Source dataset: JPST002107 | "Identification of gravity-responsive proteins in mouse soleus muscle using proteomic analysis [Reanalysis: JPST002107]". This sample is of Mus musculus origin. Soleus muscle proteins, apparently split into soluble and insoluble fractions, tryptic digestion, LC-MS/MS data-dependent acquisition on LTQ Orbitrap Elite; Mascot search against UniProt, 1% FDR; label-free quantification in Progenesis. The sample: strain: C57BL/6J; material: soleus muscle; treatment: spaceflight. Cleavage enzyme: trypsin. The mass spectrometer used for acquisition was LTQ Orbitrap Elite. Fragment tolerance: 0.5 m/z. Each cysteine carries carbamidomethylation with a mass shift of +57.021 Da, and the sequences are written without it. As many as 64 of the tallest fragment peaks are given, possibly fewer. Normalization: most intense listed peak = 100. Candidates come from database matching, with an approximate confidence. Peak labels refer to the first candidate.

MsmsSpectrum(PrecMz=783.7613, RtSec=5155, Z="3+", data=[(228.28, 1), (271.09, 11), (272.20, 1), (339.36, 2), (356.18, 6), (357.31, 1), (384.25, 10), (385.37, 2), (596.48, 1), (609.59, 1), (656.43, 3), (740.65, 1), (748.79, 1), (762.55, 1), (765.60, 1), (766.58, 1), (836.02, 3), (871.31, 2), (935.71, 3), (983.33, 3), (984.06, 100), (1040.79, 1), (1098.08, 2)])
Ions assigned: no assignments
Leading candidate: no confident match